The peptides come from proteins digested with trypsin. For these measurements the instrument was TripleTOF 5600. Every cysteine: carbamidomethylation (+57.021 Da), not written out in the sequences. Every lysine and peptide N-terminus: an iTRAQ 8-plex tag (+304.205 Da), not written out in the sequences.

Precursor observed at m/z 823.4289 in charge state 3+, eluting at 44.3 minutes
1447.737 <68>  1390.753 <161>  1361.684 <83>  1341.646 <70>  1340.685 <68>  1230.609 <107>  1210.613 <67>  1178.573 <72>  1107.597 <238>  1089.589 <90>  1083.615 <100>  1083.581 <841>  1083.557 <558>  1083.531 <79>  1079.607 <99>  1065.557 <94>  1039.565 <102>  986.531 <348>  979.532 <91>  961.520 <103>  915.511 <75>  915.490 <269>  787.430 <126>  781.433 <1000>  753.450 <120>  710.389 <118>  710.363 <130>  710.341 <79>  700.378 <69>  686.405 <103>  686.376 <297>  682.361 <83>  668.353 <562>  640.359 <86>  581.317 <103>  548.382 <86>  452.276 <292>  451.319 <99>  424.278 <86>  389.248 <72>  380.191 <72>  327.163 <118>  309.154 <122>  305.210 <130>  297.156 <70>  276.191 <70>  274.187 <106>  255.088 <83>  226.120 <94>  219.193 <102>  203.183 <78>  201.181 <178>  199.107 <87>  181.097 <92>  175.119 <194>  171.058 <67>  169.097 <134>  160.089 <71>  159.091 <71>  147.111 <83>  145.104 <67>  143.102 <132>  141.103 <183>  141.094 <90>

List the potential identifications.
  FSELPTQMFPAGATPAEITR: firm

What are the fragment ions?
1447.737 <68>[none]  1390.753 <161>[none]  1361.684 <83>[y13]  1341.646 <70>[none]  1340.685 <68>[none]  1230.609 <107>[none]  1210.613 <67>[none]  1178.573 <72>[none]  1107.597 <238>[b7]  1089.589 <90>[b7-H2O]  1083.615 <100>[none]  1083.581 <841>[y11]  1083.557 <558>[none]  1083.531 <79>[none]  1079.607 <99>[a7]  1065.557 <94>[y11-H2O]  1039.565 <102>[none]  986.531 <348>[y10]  979.532 <91>[b6]  961.520 <103>[b6-H2O]  915.511 <75>[none]  915.490 <269>[y9]  787.430 <126>[y7]  781.433 <1000>[b4]  753.450 <120>[none]  710.389 <118>[none]  710.363 <130>[none]  710.341 <79>[none]  700.378 <69>[none]  686.405 <103>[none]  686.376 <297>[y6]  682.361 <83>[none]  668.353 <562>[b3]  640.359 <86>[a3]  581.317 <103>[none]  548.382 <86>[none]  452.276 <292>[b1]  451.319 <99>[none]  424.278 <86>[a1]  389.248 <72>[y3]  380.191 <72>[none]  327.163 <118>[int PTQ]  309.154 <122>[int PTQ-H2O]  305.210 <130>[tag ion]  297.156 <70>[int PAGA]  276.191 <70>[none]  274.187 <106>[none]  255.088 <83>[none]  226.120 <94>[none]  219.193 <102>[none]  203.183 <78>[none]  201.181 <178>[none]  199.107 <87>[int PT]  181.097 <92>[int PT-H2O]  175.119 <194>[y1]  171.058 <67>[none]  169.097 <134>[int PA]  160.089 <71>[none]  159.091 <71>[none]  147.111 <83>[none]  145.104 <67>[none]  143.102 <132>[none]  141.103 <183>[int PA-CO]  141.094 <90>[none]

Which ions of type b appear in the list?
b1, b3, b4, b6 and b7.

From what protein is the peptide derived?
Protein AAR2 homolog (Aar2, Q9D2V5), residues 208 to 227.

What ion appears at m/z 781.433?
The signal at m/z 781.433 is annotated b4: the first 4 residues (FSEL), charge 1+.